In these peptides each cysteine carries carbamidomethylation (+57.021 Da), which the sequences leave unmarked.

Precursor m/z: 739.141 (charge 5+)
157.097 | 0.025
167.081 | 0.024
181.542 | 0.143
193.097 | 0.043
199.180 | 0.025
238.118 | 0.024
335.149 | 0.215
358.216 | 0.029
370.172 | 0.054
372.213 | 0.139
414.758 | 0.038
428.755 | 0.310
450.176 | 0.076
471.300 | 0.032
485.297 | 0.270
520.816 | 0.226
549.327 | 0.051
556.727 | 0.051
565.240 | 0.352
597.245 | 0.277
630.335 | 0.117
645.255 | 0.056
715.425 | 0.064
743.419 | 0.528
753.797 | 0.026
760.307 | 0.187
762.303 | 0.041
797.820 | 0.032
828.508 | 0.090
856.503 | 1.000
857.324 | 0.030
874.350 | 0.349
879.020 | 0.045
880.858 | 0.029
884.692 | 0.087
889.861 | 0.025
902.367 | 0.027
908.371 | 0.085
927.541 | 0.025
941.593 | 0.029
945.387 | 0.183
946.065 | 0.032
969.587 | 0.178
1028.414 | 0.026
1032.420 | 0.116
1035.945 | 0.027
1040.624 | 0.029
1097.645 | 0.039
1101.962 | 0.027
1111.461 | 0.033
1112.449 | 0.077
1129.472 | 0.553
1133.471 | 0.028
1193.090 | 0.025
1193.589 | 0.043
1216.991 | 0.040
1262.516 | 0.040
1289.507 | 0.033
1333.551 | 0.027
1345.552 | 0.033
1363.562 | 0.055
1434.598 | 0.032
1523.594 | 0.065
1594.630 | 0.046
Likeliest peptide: RPYGVGLLIAGYDDMGPHIFQ[Deamidated]TCPSANYFDCR - high
Molecular formula: C164H239N43O49S3 | Calculated monoisotopic mass: 3690.6694 Da | Intensity explained: 85% | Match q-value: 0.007 | Protein match: Proteasome subunit alpha type-1 (PSMA1, P25786) | Residues: 126-157 | Neutral mass: 3690.669 Da | Order not shown by the fragments: R1-G6, Y12-M15, G16-T22, C31-R32
Peak identities: 157.097 -> internal GV; 335.149 -> y2; 370.172 -> internal PSAN; 372.213 -> b7++; 428.755 -> b8++; 450.176 -> y3; 485.297 -> b9++; 520.816 -> b10++; 549.327 -> b11++; 556.727 -> y9-NH3++; 565.240 -> y9++; 597.245 -> y4; 630.335 -> b6; 645.255 -> y10++; 715.425 -> a7; 743.419 -> b7; 760.307 -> y5; 828.508 -> a8; 856.503 -> b8; 857.324 -> y6-NH3; 874.350 -> y6; 884.692 -> y22+++; 908.371 -> y23+++; 941.593 -> a9; 945.387 -> y7; 946.065 -> y24+++; 969.587 -> b9; 1032.420 -> y8; 1035.945 -> y17++; 1040.624 -> b10; 1097.645 -> b11; 1111.461 -> y9-H2O; 1112.449 -> y9-NH3; 1129.472 -> y9; 1193.090 -> b22-H2O++; 1193.589 -> b22-NH3++; 1289.507 -> y10

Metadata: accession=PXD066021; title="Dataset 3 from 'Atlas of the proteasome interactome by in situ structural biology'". The sample material stems from Homo sapiens. Proteasomes in HCT116 cells with a biotin-tagged RPN11 subunit were crosslinked in situ with SDA and UV light. Crosslinked proteasomes were pulled down and analysed by crosslinking mass spectrometry to map interactions. Crosslinked peptides were enriched by size-exclusion and strong cation exchange fractionation. Recorded for this sample: strain: HCT116; material: cells; genotype: RPN11 biotin-TEV tagged knock-in; treatment: in situ SDA UV crosslinking. The protein sample was treated with trypsin for digestion. These spectra were measured on Orbitrap Eclipse.